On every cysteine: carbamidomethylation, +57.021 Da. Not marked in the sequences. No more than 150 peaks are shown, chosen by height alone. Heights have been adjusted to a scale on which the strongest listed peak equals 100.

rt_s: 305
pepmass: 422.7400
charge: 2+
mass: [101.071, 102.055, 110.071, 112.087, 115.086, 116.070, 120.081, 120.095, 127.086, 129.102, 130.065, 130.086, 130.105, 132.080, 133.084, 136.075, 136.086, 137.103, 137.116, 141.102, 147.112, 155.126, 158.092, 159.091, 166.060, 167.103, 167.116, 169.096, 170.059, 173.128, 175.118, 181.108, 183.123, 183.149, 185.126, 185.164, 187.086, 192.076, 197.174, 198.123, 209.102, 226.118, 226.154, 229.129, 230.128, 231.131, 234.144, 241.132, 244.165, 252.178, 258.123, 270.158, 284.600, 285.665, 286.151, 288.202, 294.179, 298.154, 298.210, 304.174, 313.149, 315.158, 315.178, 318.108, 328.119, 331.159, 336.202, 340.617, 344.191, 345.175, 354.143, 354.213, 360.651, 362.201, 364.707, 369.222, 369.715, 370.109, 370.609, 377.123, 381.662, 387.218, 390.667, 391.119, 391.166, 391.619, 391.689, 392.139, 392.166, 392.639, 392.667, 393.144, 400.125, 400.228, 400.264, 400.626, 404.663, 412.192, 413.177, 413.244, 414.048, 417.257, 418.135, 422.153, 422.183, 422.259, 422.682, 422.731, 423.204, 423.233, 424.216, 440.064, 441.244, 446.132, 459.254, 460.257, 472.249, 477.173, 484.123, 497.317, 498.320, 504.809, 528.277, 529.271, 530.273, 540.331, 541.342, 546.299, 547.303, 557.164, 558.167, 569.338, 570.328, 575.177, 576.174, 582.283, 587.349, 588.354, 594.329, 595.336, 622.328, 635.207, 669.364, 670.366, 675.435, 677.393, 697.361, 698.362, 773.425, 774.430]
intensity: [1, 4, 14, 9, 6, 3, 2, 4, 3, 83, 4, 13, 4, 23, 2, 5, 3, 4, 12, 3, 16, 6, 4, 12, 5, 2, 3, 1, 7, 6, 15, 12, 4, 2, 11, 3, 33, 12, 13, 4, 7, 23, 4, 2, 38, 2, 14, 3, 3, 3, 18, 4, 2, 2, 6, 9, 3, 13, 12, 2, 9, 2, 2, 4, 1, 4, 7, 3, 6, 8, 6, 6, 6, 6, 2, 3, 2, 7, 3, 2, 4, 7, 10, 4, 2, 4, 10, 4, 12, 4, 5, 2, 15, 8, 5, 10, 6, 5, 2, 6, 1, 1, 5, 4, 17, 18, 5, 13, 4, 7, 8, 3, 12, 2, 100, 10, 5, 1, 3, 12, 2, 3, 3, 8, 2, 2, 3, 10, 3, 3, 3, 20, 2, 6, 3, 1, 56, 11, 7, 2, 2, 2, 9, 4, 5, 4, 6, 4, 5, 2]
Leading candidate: AWKPQSK
Posterior probability: 90%
Lower-ranked matches: -
PTMs: none
Elemental formula: C39H61N11O10
Theoretical neutral mass: 843.4603 Da
Mass error: +6.1 ppm
Matched intensity: 39%
Bonds covered: 6 of 6
Protein: Cytospin-B (SPECC1, Q5M775)
Measured neutral mass: 843.465 Da
Assignments: 147.11 y1, 234.14 y2, 362.20 y3, 459.25 y4, 230.13 y4²⁺, 587.35 y5, 294.18 y5²⁺, 773.43 y6, 387.22 y6²⁺, 258.12 b2, 129.10 y1-H2O, 130.09 y1-NH3, 344.19 y3-H2O, 345.18 y3-NH3, 441.24 y4-H2O, 569.34 y5-H2O, 285.67 y5-NH3²⁺, 313.15 internal PQS, 354.21 internal KPQ, 101.07 imm(Q), 159.09 imm(W), 130.11 y1-H2O M+1, 460.26 y4 M+1, 588.35 y5 M+1, 774.43 y6 M+1

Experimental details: The sample derives from Homo sapiens. Sample details: strain: HEK293; material: cells; extract: total proteome; method: SILAC labelling; fraction: 11. Digestion of the proteins employed trypsin. Peptide fragmentation: HCD.